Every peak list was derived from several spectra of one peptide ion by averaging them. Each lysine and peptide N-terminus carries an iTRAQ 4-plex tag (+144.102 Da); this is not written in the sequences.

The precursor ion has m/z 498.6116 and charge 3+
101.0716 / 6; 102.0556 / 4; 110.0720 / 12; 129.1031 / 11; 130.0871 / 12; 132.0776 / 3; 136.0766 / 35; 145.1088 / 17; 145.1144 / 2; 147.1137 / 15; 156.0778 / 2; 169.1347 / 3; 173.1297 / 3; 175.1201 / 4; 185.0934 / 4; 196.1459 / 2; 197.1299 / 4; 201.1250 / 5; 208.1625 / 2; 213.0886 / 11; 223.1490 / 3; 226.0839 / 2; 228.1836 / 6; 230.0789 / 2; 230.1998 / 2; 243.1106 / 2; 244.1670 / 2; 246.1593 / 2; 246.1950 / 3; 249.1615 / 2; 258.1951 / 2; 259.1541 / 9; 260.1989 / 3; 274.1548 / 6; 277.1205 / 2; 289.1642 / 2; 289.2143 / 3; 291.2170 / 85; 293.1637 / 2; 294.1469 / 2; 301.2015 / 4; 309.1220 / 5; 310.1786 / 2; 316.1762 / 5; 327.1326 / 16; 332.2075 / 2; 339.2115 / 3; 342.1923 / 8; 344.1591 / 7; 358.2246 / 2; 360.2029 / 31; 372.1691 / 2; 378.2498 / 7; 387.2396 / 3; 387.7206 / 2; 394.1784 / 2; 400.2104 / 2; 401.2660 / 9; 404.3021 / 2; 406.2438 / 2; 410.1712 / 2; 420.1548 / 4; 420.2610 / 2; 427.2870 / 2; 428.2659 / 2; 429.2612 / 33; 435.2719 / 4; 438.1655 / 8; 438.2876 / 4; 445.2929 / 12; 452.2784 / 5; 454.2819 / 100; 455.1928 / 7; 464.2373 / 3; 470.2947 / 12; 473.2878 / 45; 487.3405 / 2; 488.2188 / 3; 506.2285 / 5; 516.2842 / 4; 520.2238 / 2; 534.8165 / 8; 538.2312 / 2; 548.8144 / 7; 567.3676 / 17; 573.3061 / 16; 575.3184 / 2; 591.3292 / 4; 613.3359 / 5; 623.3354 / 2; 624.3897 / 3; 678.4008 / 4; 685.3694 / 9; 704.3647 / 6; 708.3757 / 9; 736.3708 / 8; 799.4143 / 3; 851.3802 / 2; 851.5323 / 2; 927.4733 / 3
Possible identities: {"NTIPDNQIYK": "99%"}
Modifications: only the fixed ones
Chemical formula: C61[13C]6H108N16[15N]2O20
Backbone bonds with an ion: 8 of 9
Residues the ladder does not order: P4-D5
Explained peaks: [(101.0716, "imm(Q)"), (136.0766, "imm(Y)"), (145.1088, "whole tag"), (185.0934, "internal-PD-CO"), (213.0886, "internal-PD"), (230.0789, "internal-DN"), (243.1106, "internal-NQ"), (259.1541, "b1"), (291.2170, "y1"), (327.1326, "internal-PDN"), (332.2075, "a2"), (342.1923, "b2-H2O"), (360.2029, "b2"), (445.2929, "a3"), (454.2819, "y2"), (455.1928, "internal-PDNQ"), (473.2878, "b3"), (567.3676, "y3"), (678.4008, "y4-NH3"), (685.3694, "b5"), (799.4143, "b6"), (927.4733, "b7")]

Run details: The sample comes from Plasmodium falciparum. Dissociation method: HCD.